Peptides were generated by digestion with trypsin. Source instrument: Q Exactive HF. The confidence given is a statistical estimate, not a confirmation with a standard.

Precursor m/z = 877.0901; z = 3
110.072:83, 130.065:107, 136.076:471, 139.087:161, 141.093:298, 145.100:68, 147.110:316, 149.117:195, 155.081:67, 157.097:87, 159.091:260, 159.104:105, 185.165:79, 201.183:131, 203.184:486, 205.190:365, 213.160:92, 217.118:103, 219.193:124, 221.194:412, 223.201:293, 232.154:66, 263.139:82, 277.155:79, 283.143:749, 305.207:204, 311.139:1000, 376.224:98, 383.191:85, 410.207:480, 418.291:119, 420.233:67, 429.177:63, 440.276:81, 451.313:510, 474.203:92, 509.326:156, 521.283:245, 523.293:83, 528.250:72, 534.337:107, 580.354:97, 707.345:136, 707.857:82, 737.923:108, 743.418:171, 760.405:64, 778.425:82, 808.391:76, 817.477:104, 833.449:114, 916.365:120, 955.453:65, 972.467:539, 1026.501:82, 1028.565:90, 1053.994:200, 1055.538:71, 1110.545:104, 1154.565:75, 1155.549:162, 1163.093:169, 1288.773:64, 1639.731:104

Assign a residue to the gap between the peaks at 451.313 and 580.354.
The residue matching the gap of 129.041 is glutamate (E), residue mass 129.043.

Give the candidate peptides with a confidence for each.
FYVLYPTSEDRDDWVYEK[iTRAQ8plex] 0.99

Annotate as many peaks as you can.
b2: 311.139
a2: 283.143
y13^2+: 972.467
y1: 451.313
b3: 410.207
imm Y: 136.076
imm W: 159.091
y14^2+: 1053.994
y3: 743.418
y15^2+: 1110.545
int. YVL: 376.224
y2: 580.354
int. VL: 213.160
y5: 1028.565
b4: 523.293
y8^2+: 707.857
int. YV: 263.139
int. LY: 277.155
int. VL-CO: 185.165

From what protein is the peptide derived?
VCBS repeat-containing protein (C7M84_000906, A0A423TV85), residues 381 to 398.

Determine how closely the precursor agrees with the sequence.
The error is -7.8 ppm relative to the theoretical m/z of 877.0970.

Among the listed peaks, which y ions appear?
y1, y2, y3, y5, y8, y13, y14 and y15.

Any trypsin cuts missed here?
1, C-terminal to R11.